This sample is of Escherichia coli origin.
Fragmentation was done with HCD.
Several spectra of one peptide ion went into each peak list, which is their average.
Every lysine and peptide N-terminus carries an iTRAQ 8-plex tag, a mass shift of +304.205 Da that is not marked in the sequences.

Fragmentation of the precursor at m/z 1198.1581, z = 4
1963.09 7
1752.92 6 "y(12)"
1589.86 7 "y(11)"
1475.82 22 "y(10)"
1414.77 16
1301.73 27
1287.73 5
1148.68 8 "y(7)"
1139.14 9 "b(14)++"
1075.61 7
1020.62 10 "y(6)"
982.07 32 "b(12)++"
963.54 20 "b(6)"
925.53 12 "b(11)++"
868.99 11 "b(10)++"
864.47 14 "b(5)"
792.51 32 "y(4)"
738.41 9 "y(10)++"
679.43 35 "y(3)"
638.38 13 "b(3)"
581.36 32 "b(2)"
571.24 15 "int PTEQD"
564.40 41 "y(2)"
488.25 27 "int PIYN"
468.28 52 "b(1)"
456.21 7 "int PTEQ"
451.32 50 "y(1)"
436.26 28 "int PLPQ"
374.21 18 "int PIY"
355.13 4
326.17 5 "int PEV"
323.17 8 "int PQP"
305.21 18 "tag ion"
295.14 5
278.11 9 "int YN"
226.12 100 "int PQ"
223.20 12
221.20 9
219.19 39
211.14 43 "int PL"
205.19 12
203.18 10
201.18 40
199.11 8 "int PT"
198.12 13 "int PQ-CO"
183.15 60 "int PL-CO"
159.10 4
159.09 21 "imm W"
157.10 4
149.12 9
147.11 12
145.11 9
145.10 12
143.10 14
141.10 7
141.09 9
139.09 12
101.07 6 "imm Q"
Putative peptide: YIGPEVPKEDLIWQDPLPQPIYNPTEQDIIDLK
Confidence: very strong, 99%
Modified residues: only the fixed ones
Formula: C201[13C]21H346N49[15N]3O64
Monoisotopic mass: 4788.6034 Da
Bond coverage: 18 of 32
Source protein: Catalase-peroxidase (katG, P13029)
Position in protein: 422-454
Order not shown by the fragments: P4-E5, P7-D10, W13-Q14, D15-I21, P24-E26, D28-I29